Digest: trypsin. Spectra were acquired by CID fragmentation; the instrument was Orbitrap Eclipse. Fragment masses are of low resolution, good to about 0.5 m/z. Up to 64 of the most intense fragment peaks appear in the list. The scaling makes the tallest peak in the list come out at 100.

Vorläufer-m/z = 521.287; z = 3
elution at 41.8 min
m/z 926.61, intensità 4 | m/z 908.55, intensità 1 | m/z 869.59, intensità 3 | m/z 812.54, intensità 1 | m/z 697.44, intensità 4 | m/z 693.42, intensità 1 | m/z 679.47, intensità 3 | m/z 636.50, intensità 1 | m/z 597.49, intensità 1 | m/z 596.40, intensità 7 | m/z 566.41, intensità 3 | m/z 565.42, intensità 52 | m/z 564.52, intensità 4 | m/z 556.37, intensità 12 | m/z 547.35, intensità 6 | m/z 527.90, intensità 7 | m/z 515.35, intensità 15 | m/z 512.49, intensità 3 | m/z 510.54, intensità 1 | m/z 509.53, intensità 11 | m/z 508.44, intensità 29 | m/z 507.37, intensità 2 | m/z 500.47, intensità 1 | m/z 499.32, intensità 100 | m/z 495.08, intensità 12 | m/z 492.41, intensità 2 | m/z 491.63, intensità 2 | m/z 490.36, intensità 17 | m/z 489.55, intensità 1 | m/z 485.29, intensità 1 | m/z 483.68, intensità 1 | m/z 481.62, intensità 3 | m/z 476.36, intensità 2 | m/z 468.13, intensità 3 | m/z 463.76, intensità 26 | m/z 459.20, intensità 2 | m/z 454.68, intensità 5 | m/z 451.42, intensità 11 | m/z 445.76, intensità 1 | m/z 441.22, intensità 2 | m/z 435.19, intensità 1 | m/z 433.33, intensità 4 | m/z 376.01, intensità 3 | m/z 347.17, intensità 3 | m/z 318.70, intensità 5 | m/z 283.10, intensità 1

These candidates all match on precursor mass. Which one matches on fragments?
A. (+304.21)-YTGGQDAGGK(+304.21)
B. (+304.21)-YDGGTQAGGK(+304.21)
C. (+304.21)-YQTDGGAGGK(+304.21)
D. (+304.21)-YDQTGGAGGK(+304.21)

Candidate C. Count the b and y ions that match: 10 for A, 12 for B, 18 for C and 15 for D.

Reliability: 0.99
Matched peaks: y6²⁺ = 376.01, y1 = 451.42, b6²⁺ = 463.76, y2-H2O or b7-H2O²⁺ = 490.36, b7²⁺ = 499.32, y2 = 508.44, y2 isotope = 509.53, precursor-H2O³⁺ = 515.35, b8²⁺ = 527.90, b9²⁺ = 556.37, y3 = 565.42, y3 isotope = 566.41, b2 = 596.40, b2 isotope = 597.49, b3-H2O = 679.47, b3 = 697.44, b5 = 869.59, b6 = 926.61